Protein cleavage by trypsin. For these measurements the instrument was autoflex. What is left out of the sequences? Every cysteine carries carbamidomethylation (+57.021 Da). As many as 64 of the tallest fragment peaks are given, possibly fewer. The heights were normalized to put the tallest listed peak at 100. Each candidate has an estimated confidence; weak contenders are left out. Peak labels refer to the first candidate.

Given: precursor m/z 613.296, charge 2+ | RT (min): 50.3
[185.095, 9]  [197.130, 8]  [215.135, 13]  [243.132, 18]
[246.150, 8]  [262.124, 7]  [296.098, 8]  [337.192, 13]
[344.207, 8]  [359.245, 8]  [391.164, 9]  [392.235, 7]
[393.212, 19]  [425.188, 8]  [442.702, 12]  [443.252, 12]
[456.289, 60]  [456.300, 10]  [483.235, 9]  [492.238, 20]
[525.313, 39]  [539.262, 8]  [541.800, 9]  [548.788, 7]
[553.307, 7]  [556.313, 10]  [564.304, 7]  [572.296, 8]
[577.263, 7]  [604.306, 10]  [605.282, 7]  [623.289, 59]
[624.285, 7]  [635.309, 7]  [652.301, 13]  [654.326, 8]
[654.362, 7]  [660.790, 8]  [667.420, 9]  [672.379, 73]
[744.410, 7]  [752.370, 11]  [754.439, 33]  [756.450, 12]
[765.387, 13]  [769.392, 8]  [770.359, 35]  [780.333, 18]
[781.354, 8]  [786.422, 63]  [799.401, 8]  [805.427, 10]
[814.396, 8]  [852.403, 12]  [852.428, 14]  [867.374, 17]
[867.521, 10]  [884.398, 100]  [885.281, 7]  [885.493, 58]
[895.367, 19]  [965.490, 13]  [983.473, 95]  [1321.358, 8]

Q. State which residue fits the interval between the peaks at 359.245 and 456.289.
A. The match is proline (P): gap 97.044, residue mass 97.053.

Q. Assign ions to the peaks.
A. y3 +IAR = 359.245, y4 +P = 456.289, y5 +S[Phospho] = 623.289, y6 +F = 770.359, y7 +N = 884.398, y7++ = 442.702, y8 +V = 983.473, y8++ = 492.238, y9++ +I = 548.788, b2 +EI = 243.132, b7 = 867.374, y5-H3PO4 = 525.313, y5-H2O = 605.282, y6-H3PO4 = 672.379, y7-H3PO4 = 786.422, y8-H3PO4 = 885.493, y8-H3PO4++ = 443.252, y8-H2O++ = 483.235, b7-H3PO4 = 769.392, a2 = 215.135, precursor-H3PO4++ = 564.304, precursor-H2O++ = 604.306

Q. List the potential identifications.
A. EIVNFS[Phospho]PIAR (99%)

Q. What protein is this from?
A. Mitogen-activated protein kinase 13 (MAPK13, O15264), residues 345 to 354.